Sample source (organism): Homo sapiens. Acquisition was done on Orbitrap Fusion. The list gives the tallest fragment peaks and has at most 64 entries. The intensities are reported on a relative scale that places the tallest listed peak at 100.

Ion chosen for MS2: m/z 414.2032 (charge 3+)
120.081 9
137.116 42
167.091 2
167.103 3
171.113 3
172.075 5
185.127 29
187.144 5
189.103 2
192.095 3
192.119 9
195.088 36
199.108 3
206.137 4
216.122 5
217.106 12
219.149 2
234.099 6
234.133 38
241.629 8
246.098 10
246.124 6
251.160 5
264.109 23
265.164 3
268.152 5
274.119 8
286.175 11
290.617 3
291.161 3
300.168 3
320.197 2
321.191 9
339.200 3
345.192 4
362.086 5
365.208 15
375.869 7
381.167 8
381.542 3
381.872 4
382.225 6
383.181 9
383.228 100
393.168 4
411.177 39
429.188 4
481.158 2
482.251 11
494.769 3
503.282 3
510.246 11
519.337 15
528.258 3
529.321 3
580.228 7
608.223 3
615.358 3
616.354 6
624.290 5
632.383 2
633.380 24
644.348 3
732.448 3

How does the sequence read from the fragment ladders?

Precursor m/z 414.2032, charge 3+, neutral mass 1239.588 Da.

y ladder as read from the C-terminus, with water plus a proton (19.018) as the base:
y1 185.127: +166.109 = R(+10.01)
y2 286.175: +101.048 = T
y3 383.228: +97.053 = P
y4 519.337: +136.109 = K(+8.01)
y5 633.380: +114.043 = N
y6 732.448: +99.068 = V
Subtract the last y ion from the whole peptide (MH+): 508.15 = a stretch that the mass alone does not identify

From a start of one proton (1.007), the b ions read from the N-terminal end:
b2 195.088: +194.081 = possibly G + H (order not shown)
b3 362.086: +166.998 = S(+79.97)
b5 608.223: +246.137 = possibly F + V (order not shown)

The complement of y 732.448 lies 147.07 from b 362.086: F

Together the steps give <194.081>S[+79.9663]FVNK[+8.0142]PTR[+10.0083], with each open stretch written as its mass.

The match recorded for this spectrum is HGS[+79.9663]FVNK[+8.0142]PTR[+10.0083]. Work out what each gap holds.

- HG: calculated 194.080, observed 194.081
Its calculated mass is 1239.588 Da, and the precursor gives 1239.588.

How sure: very strong, 99%
Peak assignments: 383.228 y3; 411.177 b4-H3PO4; 195.088 b2; 185.127 y1; 633.380 y5; 264.109 b3-H3PO4; 519.337 y4; 286.175 y2; 510.246 b5-H3PO4; 120.081 Imm-F; 192.119 y3 2+; 580.228 a5; 616.354 y5-NH3; 362.086 b3; 251.160 int NK[+8.0142]; 624.290 b6-H3PO4; 381.872 prec-H3PO4 3+ iso1; 171.113 int PT-CO; 503.282 y9-H3PO4 2+; 199.108 int PT; 732.448 y6; 608.223 b5; 381.542 prec-H3PO4 3+; 167.091 a2